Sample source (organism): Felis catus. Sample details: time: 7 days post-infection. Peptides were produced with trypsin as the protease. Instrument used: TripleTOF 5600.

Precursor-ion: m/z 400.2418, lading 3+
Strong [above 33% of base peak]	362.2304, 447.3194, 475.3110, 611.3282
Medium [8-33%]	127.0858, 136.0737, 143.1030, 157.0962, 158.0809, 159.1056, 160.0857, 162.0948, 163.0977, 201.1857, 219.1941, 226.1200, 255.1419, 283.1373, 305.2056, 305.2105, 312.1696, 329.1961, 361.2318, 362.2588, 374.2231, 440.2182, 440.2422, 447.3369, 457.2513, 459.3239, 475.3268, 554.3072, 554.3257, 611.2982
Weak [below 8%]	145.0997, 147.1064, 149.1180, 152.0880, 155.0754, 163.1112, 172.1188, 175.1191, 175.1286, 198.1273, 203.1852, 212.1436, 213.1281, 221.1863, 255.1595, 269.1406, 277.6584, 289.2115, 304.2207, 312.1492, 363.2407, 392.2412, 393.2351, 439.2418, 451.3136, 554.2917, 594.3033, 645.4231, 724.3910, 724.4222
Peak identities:
y1: 175.1191
y3: 329.1961
y4: 457.2513
y5: 554.3072
y5^2+: 277.6584
y6: 611.3282
y7: 724.4222
b1: 362.2304
b2: 475.3110
b4: 645.4231
y2-17: 255.1419
y3-17: 312.1696
y4-18: 439.2418
y4-17: 440.2182
y5-17^2+: 269.1406
y6-17: 594.3033
a2: 447.3194
int(PQ): 226.1200
intact tag: 305.2105
First choice: (itraq8)-GLLGPQGPR
Chance of being right: 0.99
Modifications: an iTRAQ 8-plex tag on the N-terminus | Elemental formula: C46[13C]7H91N16[15N]O14 | Theoretical neutral mass: 1197.7137 Da | Share of listed intensity explained: 46% | Backbone bonds with an ion: 7 of 8 | From protein: Collagen type V alpha 2 chain (COL5A2, A0ABI7YY60) | Position in protein: 1119-1127